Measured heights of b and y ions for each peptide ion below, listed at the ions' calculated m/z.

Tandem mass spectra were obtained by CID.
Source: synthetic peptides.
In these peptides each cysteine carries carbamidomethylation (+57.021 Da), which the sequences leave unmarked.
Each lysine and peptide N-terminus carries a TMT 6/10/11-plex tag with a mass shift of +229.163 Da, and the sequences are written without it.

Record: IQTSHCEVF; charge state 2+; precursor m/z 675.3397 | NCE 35
[389.66, 1] y(6)++
[398.73, 2] b(5)++
[471.31, 1] b(2)
[478.74, 10] b(6)++
[543.27, 71] b(7)++
[554.23, 2] y(4)
[572.36, 1] b(3)
[592.80, 100] b(8)++
[659.39, 4] b(4)
[778.32, 2] y(6)
[796.45, 9] b(5)
[956.48, 1] b(6)

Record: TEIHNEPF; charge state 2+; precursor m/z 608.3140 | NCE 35
[263.14, 37] y(2)
[355.71, 9] b(4)++
[392.18, 1] y(3)
[412.73, 24] b(5)++
[460.26, 10] b(2)
[477.25, 100] b(6)++
[506.22, 2] y(4)
[525.77, 11] b(7)++
[573.34, 10] b(3)
[643.28, 3] y(5)
[710.40, 18] b(4)
[756.37, 3] y(6)
[824.45, 11] b(5)
[953.49, 61] b(6)

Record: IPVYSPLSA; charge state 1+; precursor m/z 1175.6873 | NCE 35
[343.25, 13] b(1)
[387.22, 10] y(4)
[440.31, 3] b(2)
[474.26, 7] y(5)
[539.38, 24] b(3)
[637.32, 4] y(6)
[702.44, 52] b(4)
[789.47, 100] b(5)
[833.44, 98] y(8)
[886.52, 2] b(6)
[999.61, 30] b(7)
[1086.64, 43] b(8)

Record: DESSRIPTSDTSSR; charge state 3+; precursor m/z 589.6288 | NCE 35
[175.12, 1] y(1)
[345.20, 8] b(1)
[402.71, 25] b(5)++
[425.70, 4] y(8)++
[450.23, 40] y(4)
[459.25, 3] b(6)++
[474.24, 7] b(2)
[558.30, 2] b(8)++
[561.27, 4] b(3)
[565.26, 2] y(5)
[601.81, 1] b(9)++
[603.81, 1] y(11)++
[647.32, 14] y(12)++
[648.30, 4] b(4)
[652.29, 4] y(6)
[659.33, 100] b(10)++
[709.85, 3] b(11)++
[711.84, 19] y(13)++
[753.34, 7] y(7)
[796.88, 11] b(13)++
[850.39, 17] y(8)
[963.47, 5] y(9)

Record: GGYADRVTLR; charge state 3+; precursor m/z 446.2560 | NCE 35
[175.12, 17] y(1)
[287.19, 1] b(1)
[288.20, 5] y(2)
[322.71, 100] y(5)++
[344.21, 5] b(2)
[380.23, 3] y(6)++
[389.25, 22] y(3)
[415.75, 3] y(7)++
[425.22, 33] b(6)++
[474.76, 3] b(7)++
[488.32, 28] y(4)
[497.28, 2] y(8)++
[507.28, 21] b(3)
[525.28, 17] b(8)++
[525.79, 15] y(9)++
[578.31, 14] b(4)
[581.82, 31] b(9)++
[644.42, 1] y(5)
[693.34, 47] b(5)

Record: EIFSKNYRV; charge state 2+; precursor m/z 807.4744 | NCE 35
[274.19, 3] y(2)
[359.21, 54] b(1)
[437.25, 8] y(3)
[472.30, 37] b(2)
[498.30, 3] y(6)++
[532.33, 8] b(5)++
[551.29, 9] y(4)
[571.83, 8] y(7)++
[589.35, 18] b(6)++
[619.37, 28] b(3)
[628.37, 51] y(8)++
[670.88, 25] b(7)++
[706.40, 9] b(4)
[748.93, 100] b(8)++
[908.55, 12] y(5)
[995.58, 34] y(6)
[1063.66, 9] b(5)
[1142.65, 55] y(7)
[1177.70, 14] b(6)
[1255.74, 46] y(8)
[1340.76, 12] b(7)

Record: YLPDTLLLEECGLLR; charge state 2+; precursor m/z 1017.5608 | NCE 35
[393.23, 47] b(1)
[401.29, 9] y(3)
[458.31, 10] y(4)
[506.32, 44] b(2)
[603.37, 2] b(3)
[618.34, 13] y(5)
[718.40, 53] b(4)
[747.38, 18] y(6)
[819.45, 7] b(5)
[821.45, 4] y(14)++
[876.42, 11] y(7)
[932.53, 14] b(6)
[989.51, 26] y(8)
[1045.61, 20] b(7)
[1102.59, 15] y(9)
[1158.70, 12] b(8)
[1215.68, 4] y(10)
[1287.74, 16] b(9)
[1316.72, 68] y(11)
[1416.78, 10] b(10)
[1431.75, 3] y(12)
[1528.80, 100] y(13)
[1576.81, 1] b(11)
[1641.89, 19] y(14)
[1860.00, 5] b(14)